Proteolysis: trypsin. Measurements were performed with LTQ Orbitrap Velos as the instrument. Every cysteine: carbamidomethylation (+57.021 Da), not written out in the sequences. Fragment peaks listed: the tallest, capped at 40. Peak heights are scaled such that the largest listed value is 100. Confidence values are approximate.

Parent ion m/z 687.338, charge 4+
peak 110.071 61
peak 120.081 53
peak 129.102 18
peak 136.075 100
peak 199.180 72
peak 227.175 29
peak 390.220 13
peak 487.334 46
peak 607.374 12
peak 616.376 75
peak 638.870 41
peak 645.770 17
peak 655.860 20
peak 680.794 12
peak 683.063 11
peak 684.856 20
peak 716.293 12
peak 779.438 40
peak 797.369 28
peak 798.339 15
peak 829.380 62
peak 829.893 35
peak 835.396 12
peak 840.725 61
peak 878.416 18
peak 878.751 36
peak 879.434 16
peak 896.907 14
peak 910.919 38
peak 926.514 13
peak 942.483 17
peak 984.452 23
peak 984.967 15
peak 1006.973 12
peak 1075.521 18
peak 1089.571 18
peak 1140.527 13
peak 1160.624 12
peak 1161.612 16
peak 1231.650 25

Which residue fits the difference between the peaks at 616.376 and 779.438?
The separation is 163.062, consistent with tyrosine (Y) at residue mass 163.063.

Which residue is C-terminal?
Lysine, written K.

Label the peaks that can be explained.
110.071,imm. H
120.081,imm. F
129.102,y1-H2O
136.075,imm. Y
199.180,a2
227.175,b2
390.220,y6 2+
487.334,y4
616.376,y5
684.856,y11 2+
779.438,y6
829.380,b14 2+
840.725,y20 3+
878.416,y21 3+
878.751,y21 3+ isotope
910.919,b15 2+
926.514,y7
984.452,b16 2+
1089.571,y8
1140.527,b9
1231.650,y10

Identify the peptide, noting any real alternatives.
1) LLNQEHEFETHHAAYFYEAIRK | secure, 99%

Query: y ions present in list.
y4, y5, y6, y7, y8, y10, y11, y20 and y21.

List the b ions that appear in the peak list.
b2, b9, b14, b15 and b16.

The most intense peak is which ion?
Ion imm. Y is the peak at m/z 136.075: the immonium ion of tyrosine.

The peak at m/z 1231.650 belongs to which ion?
It is y10 at m/z 1231.650: the last 10 residues (AAYFYEAIRK), charge 1+.